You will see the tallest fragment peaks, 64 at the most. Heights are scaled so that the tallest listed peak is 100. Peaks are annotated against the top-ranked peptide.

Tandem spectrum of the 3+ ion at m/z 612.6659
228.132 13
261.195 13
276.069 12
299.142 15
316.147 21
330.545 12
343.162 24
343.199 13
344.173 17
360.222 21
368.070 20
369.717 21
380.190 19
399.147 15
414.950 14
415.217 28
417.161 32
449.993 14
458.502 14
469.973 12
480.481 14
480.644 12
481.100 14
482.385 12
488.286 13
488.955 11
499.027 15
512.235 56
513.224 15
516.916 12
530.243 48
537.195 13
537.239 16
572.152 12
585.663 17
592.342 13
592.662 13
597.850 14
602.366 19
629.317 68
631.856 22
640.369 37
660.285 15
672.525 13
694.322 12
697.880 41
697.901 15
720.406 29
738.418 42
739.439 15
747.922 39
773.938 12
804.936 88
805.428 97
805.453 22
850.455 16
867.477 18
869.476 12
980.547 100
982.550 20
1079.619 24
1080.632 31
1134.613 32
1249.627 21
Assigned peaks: 228.13 b2, 316.15 internal DSL, 343.16 b3, 343.20 y3-NH3, 360.22 y3, 369.72 y6++, 380.19 internal IEH, 415.22 internal VDSL, 417.16 internal DVDS, 488.29 y4, 631.86 y11-NH3++, 640.37 y11++, 697.88 y12++, 738.42 y6, 804.94 y14++, 850.46 y7-NH3, 867.48 y7, 980.55 y8, 1079.62 y9, 1080.63 y9 M+1
Putative peptide: (+57.02)-GLDVDSLVIEHIQVNK (low, 60%)
Neutral mass: 1834.976 Da

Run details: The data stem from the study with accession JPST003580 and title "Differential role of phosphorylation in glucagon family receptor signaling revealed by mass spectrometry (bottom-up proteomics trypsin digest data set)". Taxon: Homo sapiens. The study asks which C-terminal tail residues of glucagon-family class B1 GPCRs (GCGR, GIPR, GLP-1R) become phosphorylated after agonist stimulation. In this bottom-up dataset, HEK293-derived cells transiently expressing FLAG-tagged GCGR or GIPR were stimulated for 10 min with 1 µM native peptide agonist or DMSO vehicle. In a further GCGR experiment, cells were treated with a biotinylated agonist or antagonist and the receptor was enriched on streptavidin. Receptors were immunoprecipitated or enriched and digested with trypsin for phosphopeptide quantification. Conditions of this sample: strain: FreeStyle 293-F; material: cells; treatment: GIP (1-42); dose: 1 µM; time: 10 min. The proteins had been digested by trypsin.